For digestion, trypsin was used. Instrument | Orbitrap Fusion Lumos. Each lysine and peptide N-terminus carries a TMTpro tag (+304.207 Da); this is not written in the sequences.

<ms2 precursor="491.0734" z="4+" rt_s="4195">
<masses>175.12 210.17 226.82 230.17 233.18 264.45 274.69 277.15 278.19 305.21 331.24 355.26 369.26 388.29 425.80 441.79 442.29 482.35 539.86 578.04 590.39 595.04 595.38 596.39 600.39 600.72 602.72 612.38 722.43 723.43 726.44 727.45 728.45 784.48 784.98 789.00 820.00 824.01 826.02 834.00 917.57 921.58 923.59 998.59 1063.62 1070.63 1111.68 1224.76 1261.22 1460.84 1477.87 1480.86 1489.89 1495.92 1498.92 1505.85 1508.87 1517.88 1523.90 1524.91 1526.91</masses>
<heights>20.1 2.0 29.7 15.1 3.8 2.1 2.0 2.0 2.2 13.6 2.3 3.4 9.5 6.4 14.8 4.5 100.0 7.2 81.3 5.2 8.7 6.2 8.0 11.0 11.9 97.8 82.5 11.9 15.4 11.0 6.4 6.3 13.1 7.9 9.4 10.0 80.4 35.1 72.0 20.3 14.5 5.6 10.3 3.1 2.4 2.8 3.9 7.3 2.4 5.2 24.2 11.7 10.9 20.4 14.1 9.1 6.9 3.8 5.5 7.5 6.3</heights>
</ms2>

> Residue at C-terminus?
It is arginine (R).

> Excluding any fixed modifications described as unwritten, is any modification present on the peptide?
No, there is none to report.

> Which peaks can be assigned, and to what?
y1 (175.12) | y4++ (442.29) | y5 (998.59) | y6 (1111.68) | y7 (1224.76) | b1++ (369.26) | b2++ (425.80) | b3++ (482.35) | b4++ (539.86) | b7+++ (596.39) | y2-NH3 (590.39) | b5-H2O++ (612.38) | tag ion (305.21)

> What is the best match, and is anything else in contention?
KLLDYLKR, very strong